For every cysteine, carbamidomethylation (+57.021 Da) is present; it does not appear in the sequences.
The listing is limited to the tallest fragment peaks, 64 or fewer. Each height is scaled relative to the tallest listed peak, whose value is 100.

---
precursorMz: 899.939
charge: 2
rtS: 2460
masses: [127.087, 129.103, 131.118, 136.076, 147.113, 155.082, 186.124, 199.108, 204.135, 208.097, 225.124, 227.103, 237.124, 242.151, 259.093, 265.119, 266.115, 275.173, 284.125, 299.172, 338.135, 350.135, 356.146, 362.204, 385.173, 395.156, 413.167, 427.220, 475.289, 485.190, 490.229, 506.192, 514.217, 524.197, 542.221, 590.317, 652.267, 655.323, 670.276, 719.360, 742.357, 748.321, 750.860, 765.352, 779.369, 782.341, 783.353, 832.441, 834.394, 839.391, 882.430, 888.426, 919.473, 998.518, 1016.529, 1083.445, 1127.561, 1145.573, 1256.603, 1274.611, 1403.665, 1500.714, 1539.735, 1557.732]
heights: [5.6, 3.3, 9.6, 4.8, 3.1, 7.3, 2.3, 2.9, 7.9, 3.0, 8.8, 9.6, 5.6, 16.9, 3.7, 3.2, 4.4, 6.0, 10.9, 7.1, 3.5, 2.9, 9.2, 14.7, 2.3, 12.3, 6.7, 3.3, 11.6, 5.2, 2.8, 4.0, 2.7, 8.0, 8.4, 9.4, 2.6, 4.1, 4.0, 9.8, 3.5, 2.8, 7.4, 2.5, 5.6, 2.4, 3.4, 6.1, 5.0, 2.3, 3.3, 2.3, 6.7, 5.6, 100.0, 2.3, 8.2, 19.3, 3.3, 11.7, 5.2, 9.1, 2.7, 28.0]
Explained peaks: 147.113 y1, 204.135 y2, 275.173 y3, 362.204 y4, 475.289 y5, 590.317 y6, 719.360 y7, 832.441 y8, 919.473 y9, 1016.529 y10, 1145.573 y11, 1274.611 y12, 1403.665 y13, 1500.714 y14, 750.860 y14++, 1557.732 y15, 779.369 y15++, 242.151 b2, 299.172 b3, 783.353 b7, 129.103 y1-H2O, 186.124 y2-H2O, 998.518 y10-H2O, 1127.561 y11-H2O, 1256.603 y12-H2O, 1539.735 y15-H2O, 834.394 y16-H2O++, 225.124 b2-NH3, 127.087 int GP-CO, 155.082 int GP, 199.108 int PE-CO, 227.103 int PE, 259.093 int EE, 266.115 int GPE-H2O, 284.125 int GPE, 338.135 int PEE-H2O, 356.146 int PEE, 413.167 int GPEE, 427.220 int EPSL, 485.190 int PEEE
Suggested sequence: LQGPEEEPSLEDLSAGK
Estimated confidence: 0.99
Modified residues: none
Elemental formula: C76H123N19O31
Calculated monoisotopic mass: 1797.8632 Da
Share of listed intensity explained: 80%
Protein match: nitric oxide dioxygenase (FUG_LOCUS72955, A0A2H3GE14)
Protein's organism: Gibberella zeae
Precursor neutral mass: 1797.863 Da
Residues whose order the peaks leave open: L1-Q2

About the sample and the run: The analysed material came from Fusarium graminearum. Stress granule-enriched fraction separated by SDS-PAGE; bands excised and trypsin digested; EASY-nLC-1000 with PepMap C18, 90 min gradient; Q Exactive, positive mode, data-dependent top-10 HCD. Conditions of this sample: extract: stress granule-enriched fraction. The protease used was trypsin. Source instrument: Q Exactive.